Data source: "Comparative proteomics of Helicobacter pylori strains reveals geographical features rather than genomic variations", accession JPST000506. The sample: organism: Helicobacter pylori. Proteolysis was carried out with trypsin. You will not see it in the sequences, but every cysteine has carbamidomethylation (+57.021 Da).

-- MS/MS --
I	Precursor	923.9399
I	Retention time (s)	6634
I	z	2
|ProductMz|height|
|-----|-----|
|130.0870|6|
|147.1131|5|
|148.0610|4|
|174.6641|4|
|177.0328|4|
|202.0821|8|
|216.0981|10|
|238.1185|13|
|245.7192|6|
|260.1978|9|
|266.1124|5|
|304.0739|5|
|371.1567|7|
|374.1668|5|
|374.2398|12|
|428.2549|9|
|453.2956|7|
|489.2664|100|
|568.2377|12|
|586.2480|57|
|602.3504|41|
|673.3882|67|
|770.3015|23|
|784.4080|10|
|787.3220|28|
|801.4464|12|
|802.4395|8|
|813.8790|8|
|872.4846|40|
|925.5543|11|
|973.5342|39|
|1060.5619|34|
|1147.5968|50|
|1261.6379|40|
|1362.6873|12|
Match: [Gln->pyro-Glu]-QTASNTNSSTAQAIDNLK (almost certain, 99%)
PTMs: cyclisation to pyroglutamate on the N-terminus
Chemical formula: C74H123N23O32
Error: -2.8 ppm
Intensity explained: 87%
Neutral mass: 1845.865 Da
Residues the ladder does not order: Q1-S4
Explained peaks: y1-17 at 130.0870, y1 at 147.1131, int SN at 202.0821, int NT at 216.0981, y2 at 260.1978, b3-18 at 266.1124, b4 at 371.1567, int TASN at 374.1668, y3 at 374.2398, y4 at 489.2664, b6-18 at 568.2377, b6 at 586.2480, y5 at 602.3504, y6 at 673.3882, b8-17 at 770.3015, b8 at 787.3220, y7 at 801.4464, y8 at 872.4846, y9 at 973.5342, y10 at 1060.5619, y11 at 1147.5968, y12 at 1261.6379, y13 at 1362.6873